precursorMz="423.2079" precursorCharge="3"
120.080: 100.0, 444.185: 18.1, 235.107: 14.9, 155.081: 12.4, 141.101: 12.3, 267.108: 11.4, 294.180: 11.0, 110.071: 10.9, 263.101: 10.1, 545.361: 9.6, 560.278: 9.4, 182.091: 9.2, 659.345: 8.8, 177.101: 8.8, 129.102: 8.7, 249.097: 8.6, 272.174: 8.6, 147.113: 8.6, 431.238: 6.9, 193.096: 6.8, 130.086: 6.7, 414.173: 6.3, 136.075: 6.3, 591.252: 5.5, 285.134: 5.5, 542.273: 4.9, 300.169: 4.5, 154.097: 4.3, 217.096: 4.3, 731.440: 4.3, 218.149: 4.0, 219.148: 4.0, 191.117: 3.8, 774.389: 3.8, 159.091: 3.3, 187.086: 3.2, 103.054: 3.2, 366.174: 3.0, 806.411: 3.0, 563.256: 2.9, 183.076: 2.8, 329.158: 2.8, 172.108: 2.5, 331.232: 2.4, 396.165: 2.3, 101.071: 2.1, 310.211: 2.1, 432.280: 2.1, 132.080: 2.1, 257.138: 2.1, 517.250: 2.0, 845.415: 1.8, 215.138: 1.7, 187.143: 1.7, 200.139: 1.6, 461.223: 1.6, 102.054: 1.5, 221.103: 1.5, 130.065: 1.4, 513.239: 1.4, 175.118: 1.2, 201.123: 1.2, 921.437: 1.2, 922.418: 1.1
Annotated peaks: 101.07 (a1), 102.05 (imm. E), 110.07 (imm. H), 120.08 (imm. F), 129.10 (y1-H2O), 130.09 (y1-NH3), 147.11 (y1), 172.11 (a2), 182.09 (b2-H2O), 183.08 (b2-NH3), 235.11 (int FD-CO), 249.10 (int EH-H2O), 257.14 (int HF-CO), 263.10 (int FD), 267.11 (int EH), 285.13 (int HF), 294.18 (y2), 329.16 (b3-H2O), 366.17 (int VEH), 396.17 (int EHF-H2O), 414.17 (int EHF), 431.24 (y3), 444.19 (b4-H2O), 461.22 (y7 2+), 513.24 (int FVEH), 542.27 (y4-H2O), 560.28 (y4), 591.25 (b5-H2O), 659.35 (y5), 806.41 (y6), 921.44 (y7)
Candidate: QAFDFVEHFK, 99%
Modified residues: none
Molecular formula: C61H82N14O16
Monoisotopic mass: 1266.6033 Da
Cleavages seen: 7 of 9
Precursor neutral mass: 1266.602 Da

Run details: Cleaved with trypsin. What were the spectra measured on? Q Exactive. Processing: isotope clusters collapsed and converted to charge 1; other peaks left as measured.